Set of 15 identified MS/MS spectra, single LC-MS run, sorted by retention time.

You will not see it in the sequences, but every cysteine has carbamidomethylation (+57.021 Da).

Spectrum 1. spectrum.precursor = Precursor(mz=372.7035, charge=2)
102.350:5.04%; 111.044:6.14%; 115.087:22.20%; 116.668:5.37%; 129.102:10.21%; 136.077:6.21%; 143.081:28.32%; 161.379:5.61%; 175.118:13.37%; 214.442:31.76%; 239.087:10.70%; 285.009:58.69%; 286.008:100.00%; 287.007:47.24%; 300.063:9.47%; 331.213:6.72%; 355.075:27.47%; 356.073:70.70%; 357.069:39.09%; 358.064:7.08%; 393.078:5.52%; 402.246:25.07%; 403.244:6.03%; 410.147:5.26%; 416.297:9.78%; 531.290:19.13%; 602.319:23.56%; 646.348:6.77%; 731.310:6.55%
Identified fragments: 115.09 a2 | 143.08 b2 | 175.12 y1 | 331.21 y3 | 402.25 y4 | 531.29 y5 | 602.32 y6
Candidates, best first:
- AAAEAGVR (confident)
Chemical formula: C30H53N11O11
Intensity explained: 22%
Taxon: Mycobacterium tuberculosis
Precursor neutral mass: 743.392 Da

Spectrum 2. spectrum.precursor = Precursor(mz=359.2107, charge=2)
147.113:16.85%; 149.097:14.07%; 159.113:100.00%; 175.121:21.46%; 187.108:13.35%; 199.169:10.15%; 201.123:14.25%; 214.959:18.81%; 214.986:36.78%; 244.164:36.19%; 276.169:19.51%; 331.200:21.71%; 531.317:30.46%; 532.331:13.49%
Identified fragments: 147.11 y1 | 159.11 a2 | 187.11 b2 | 201.12 int SL | 244.16 y2 | 331.20 y3 | 531.32 y5
Candidates, best first:
- SVSLSPK (confident)
Chemical formula: C31H56N8O11
Intensity explained: 63%
Taxon: Mycobacterium tuberculosis
Precursor neutral mass: 716.407 Da

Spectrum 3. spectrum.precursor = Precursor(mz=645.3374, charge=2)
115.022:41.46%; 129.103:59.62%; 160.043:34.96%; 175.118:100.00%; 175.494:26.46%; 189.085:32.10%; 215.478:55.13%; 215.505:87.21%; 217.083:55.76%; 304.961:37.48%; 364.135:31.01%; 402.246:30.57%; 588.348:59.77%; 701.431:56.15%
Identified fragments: 175.12 y1 | 189.09 a2 | 217.08 b2 | 402.25 y4 | 588.35 y6 | 701.43 y7
Candidates, best first:
- TDEDKLSVGLGR (probable)
Chemical formula: C53H92N16O21
Intensity explained: 47%
Taxon: Mycobacterium tuberculosis
Precursor neutral mass: 1288.660 Da

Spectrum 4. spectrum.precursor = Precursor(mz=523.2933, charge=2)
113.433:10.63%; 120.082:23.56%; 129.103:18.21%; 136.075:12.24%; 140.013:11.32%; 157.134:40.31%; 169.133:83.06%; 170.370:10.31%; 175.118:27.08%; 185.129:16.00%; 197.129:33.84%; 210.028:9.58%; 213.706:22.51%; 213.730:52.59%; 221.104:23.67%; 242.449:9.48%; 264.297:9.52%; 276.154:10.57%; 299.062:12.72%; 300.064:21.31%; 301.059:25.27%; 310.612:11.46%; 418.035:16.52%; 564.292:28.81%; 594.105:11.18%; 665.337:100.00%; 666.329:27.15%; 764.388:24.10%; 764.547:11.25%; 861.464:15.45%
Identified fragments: 120.08 Imm-F | 157.13 a2 | 175.12 y1 | 185.13 b2 | 564.29 y5 | 665.34 y6 | 861.46 y8
Candidates, best first:
- ALPVTGGQFR (probable)
Chemical formula: C47H76N14O13
Intensity explained: 34%
Taxon: Mycobacterium tuberculosis
Precursor neutral mass: 1044.572 Da

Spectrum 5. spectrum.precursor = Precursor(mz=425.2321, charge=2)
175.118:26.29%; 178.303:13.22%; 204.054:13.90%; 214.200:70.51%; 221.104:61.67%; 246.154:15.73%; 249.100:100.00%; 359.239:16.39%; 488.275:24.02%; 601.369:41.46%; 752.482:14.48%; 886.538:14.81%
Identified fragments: 175.12 y1 | 221.10 a2 | 246.15 y2 | 249.10 b2 | 359.24 y3 | 488.28 y4 | 601.37 y5
Candidates, best first:
- [Gln->pyro-Glu]-QHLELAR (confident)
Chemical formula: C37H60N12O11
Intensity explained: 69%
Taxon: Mycobacterium tuberculosis
Precursor neutral mass: 848.450 Da

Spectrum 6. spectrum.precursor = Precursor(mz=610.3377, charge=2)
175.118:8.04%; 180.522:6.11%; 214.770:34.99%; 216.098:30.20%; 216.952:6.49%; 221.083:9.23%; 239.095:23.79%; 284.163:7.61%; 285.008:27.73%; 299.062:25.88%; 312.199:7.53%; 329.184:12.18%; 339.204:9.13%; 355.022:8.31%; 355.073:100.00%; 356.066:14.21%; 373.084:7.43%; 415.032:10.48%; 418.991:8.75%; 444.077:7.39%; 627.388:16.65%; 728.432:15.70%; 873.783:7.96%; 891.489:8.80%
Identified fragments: 216.10 b2 | 329.18 b3 | 339.20 int PLQ | 627.39 y6 | 728.43 y7 | 891.49 y8
Candidates, best first:
- TNLYTPLQAAK (probable)
Chemical formula: C55H90N14O17
Intensity explained: 22%
Taxon: Mycobacterium tuberculosis
Precursor neutral mass: 1218.661 Da

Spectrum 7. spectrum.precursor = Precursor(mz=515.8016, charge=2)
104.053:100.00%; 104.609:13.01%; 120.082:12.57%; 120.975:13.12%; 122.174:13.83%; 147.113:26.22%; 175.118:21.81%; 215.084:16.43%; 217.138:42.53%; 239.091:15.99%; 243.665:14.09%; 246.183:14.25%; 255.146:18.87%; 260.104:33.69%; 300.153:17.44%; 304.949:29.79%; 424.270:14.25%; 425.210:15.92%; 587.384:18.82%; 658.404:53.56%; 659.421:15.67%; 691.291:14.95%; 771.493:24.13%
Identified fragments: 104.05 Imm-M | 147.11 y1 | 246.18 y2 | 260.10 b3 | 300.15 int AVE | 587.38 y5 | 658.40 y6 | 771.49 y7
Candidates, best first:
- GAMIAVELVK (confident)
Chemical formula: C46H83N11O13S
Intensity explained: 51%
Taxon: Mycobacterium tuberculosis
Precursor neutral mass: 1029.589 Da

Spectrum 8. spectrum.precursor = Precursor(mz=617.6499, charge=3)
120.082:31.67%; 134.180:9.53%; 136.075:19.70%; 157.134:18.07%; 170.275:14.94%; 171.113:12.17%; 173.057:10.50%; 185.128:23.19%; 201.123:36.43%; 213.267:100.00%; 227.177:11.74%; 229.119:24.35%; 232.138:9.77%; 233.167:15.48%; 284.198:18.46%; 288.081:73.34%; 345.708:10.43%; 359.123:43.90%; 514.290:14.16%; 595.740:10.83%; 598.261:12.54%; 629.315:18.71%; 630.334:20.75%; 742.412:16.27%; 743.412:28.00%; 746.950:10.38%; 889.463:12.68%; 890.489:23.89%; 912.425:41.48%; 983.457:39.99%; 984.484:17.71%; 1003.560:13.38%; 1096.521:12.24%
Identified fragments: 173.06 b2 | 232.14 y2 | 288.08 b3 | 359.12 b4 | 598.26 y5 | 912.43 y9 | 983.46 y10
Candidates, best first:
- DGDAILAVIAGSAVNHDGR (probable)
Chemical formula: C77H127N25O28
Intensity explained: 30%
Taxon: Mycobacterium tuberculosis
Precursor neutral mass: 1849.928 Da

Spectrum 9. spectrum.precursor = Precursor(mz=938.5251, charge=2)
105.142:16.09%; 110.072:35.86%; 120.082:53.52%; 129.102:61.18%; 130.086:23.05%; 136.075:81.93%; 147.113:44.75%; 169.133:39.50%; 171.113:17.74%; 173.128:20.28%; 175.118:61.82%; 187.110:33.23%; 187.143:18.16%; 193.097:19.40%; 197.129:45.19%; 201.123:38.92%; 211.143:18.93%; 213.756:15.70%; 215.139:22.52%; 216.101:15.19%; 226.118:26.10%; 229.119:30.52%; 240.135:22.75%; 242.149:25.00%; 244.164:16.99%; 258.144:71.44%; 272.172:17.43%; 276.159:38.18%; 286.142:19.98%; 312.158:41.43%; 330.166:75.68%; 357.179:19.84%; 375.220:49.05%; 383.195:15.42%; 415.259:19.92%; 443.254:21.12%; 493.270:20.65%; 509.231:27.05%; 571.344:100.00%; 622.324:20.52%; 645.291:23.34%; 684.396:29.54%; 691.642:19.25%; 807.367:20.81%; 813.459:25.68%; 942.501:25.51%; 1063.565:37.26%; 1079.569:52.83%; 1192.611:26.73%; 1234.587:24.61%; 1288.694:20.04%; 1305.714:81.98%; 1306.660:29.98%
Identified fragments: 110.07 Imm-H | 129.10 y1-H2O | 130.09 y1-NH3 | 147.11 y1 | 187.14 a2 | 197.13 b2-H2O | 201.12 int DL-CO | 215.14 b2 | 229.12 int DL | 242.15 int LQ | 258.14 y2-H2O | 276.16 y2 | 312.16 b3-H2O | 330.17 b3 | 357.18 int DLQ | 375.22 y3 | 443.25 b4 | 509.23 int HELE | 571.34 y5 | 684.40 b6 | 813.46 y7 | 942.50 y8 | 1063.57 b9 | 1079.57 y9 | 1288.69 b11-NH3 | 1305.71 b11
Candidates, best first:
- LTDLQLLHELEPVVEK (confident)
Chemical formula: C85H142N20O27
Intensity explained: 60%
Taxon: Mycobacterium tuberculosis
Precursor neutral mass: 1875.036 Da

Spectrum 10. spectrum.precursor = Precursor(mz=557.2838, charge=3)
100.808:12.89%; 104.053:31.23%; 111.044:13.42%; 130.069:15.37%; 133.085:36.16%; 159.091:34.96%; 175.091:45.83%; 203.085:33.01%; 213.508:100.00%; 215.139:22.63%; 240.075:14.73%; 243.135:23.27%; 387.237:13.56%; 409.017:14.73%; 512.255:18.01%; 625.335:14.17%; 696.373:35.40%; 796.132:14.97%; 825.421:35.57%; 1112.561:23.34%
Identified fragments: 104.05 Imm-M | 159.09 Imm-W | 175.09 a2 | 203.09 b2 | 215.14 int LT | 243.14 int LE | 512.26 y4 | 625.34 y5 | 696.37 y6 | 825.42 y7 | 1112.56 y9
Candidates, best first:
- MALELTWEALEHAR (probable)
Chemical formula: C74H116N20O22S
Intensity explained: 57%
Taxon: Mycobacterium tuberculosis
Precursor neutral mass: 1668.830 Da

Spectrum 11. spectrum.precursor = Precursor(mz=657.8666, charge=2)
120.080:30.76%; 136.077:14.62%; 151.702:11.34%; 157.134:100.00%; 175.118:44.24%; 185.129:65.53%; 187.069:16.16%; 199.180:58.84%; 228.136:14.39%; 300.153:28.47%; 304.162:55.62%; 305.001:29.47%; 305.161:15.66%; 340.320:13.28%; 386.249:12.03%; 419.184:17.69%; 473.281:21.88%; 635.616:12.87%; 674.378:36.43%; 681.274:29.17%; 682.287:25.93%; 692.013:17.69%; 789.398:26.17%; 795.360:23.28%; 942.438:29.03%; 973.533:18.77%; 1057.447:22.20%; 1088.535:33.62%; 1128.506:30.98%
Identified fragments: 175.12 y1 | 199.18 a2 | 300.15 int LDA | 304.16 y2 | 674.38 y6 | 789.40 y7 | 973.53 y9 | 1088.54 y10
Candidates, best first:
- LLDALDALVSER (probable)
Chemical formula: C57H99N15O20
Intensity explained: 35%
Taxon: Mycobacterium tuberculosis
Precursor neutral mass: 1313.719 Da

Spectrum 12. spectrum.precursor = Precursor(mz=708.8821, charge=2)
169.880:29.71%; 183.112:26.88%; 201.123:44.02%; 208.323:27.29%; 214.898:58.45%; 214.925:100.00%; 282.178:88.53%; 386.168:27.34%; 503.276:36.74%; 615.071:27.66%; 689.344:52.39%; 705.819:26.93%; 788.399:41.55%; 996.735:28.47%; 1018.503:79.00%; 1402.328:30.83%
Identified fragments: 183.11 b2-H2O | 201.12 b2 | 282.18 b3-H2O | 503.28 y4 | 689.34 y6 | 1018.50 y9
Candidates, best first:
- LSVVTEVADIQDK (probable)
Chemical formula: C61H105N15O23
Intensity explained: 45%
Taxon: Mycobacterium tuberculosis
Precursor neutral mass: 1415.750 Da

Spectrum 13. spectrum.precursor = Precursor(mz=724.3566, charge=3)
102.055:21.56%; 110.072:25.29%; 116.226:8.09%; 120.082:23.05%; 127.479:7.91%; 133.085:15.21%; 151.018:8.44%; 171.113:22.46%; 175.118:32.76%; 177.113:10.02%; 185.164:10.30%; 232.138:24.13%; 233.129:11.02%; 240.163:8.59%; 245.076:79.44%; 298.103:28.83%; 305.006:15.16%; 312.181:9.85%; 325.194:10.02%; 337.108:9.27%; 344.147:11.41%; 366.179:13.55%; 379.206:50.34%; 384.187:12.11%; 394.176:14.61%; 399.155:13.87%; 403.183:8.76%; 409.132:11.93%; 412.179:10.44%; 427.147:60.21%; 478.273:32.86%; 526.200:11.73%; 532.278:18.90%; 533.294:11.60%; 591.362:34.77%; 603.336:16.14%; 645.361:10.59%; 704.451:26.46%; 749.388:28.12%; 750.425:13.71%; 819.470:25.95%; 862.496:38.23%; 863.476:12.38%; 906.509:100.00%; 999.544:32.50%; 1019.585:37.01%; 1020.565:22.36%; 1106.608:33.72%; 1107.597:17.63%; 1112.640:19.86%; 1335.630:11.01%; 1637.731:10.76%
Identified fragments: 102.06 Imm-E | 110.07 Imm-H | 120.08 Imm-F | 175.12 y1 | 298.10 b3 | 344.15 int DEV | 403.18 int SDSL | 409.13 b4-H2O | 427.15 b4 | 749.39 y14-NH3++ | 862.50 y8 | 999.54 y9 | 1112.64 y10
Candidates, best first:
- [Gln->pyro-Glu]-QADEVMSDSLLHLFNAGGKR (probable)
Chemical formula: C93H147N27O31S
Intensity explained: 30%
Taxon: Mycobacterium tuberculosis
Precursor neutral mass: 2170.048 Da
Probably co-isolated: LGGNSLSDLLVFGR/2 at m/z 724.40, with 171.11 b2 | 232.14 y2 | 379.21 y3 | 591.36 y5 | 819.47 y7 | 906.51 y8 | 1019.59 y9

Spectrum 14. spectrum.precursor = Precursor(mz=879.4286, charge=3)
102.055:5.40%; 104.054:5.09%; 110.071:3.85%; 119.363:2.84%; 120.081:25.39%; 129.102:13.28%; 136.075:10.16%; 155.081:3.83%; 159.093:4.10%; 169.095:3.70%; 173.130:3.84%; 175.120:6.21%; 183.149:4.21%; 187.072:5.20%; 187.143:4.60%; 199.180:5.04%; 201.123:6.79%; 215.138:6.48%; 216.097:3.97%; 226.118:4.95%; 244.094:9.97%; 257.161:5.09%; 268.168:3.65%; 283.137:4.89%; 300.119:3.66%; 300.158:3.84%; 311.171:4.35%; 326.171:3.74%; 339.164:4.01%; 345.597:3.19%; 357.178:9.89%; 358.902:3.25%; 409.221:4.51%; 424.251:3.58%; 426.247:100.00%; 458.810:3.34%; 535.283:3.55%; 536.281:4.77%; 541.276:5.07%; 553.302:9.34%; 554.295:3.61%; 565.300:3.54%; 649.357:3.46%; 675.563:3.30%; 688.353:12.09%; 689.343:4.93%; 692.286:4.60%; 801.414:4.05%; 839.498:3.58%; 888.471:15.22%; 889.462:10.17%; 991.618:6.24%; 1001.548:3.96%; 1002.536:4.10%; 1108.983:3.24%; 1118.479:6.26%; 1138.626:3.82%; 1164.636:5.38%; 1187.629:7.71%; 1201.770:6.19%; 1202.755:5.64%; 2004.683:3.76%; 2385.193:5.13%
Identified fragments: 102.06 a1 | 104.05 Imm-M | 120.08 Imm-F | 155.08 int GP | 173.13 int LS-CO | 175.12 y1 | 187.07 int GE | 201.12 int LS | 215.14 int LT | 216.10 a2 | 244.09 b2 | 300.12 int PSD | 300.16 int GEL | 339.16 b3-H2O | 357.18 b3 | 409.22 y4-NH3 | 426.25 y4 | 541.28 y5 | 553.30 b5-H2O | 554.30 b5-NH3 | 688.35 y6 | 888.47 y8 | 1001.55 y9 | 1187.63 y11
Candidates, best first:
- ENLLTIMGPSDMFGELSIFDPGPR (probable)
Chemical formula: C117H182N28O37S2
Intensity explained: 59%
Taxon: Mycobacterium tuberculosis
Precursor neutral mass: 2635.264 Da

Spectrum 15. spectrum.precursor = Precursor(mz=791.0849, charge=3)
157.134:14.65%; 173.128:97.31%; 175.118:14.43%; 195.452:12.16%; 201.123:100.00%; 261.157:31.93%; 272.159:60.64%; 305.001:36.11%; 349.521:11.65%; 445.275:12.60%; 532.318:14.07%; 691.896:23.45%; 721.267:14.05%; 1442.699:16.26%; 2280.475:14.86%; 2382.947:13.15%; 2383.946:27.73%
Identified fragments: 173.13 a2 | 201.12 b2 | 261.16 y2 | 272.16 b3 | 445.28 y4 | 532.32 b5 | 1442.70 y12
Candidates, best first:
- SLALFVNALHQDDQQFVALNK (probable)
Chemical formula: C107H167N29O32
Intensity explained: 65%
Precursor neutral mass: 2370.233 Da

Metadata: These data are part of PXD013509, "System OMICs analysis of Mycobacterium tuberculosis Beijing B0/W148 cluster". Sample from Mycobacterium tuberculosis. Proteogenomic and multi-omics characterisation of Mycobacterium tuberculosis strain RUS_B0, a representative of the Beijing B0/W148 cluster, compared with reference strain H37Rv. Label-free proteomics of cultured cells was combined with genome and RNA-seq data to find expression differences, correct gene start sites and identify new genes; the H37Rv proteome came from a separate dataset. Conditions of this sample: material: cells; medium: Middlebrook 7H9 with OADC; extract: whole-cell lysate, in-gel trypsin digest. Cleavage enzyme: trypsin. The instrument was Q Exactive.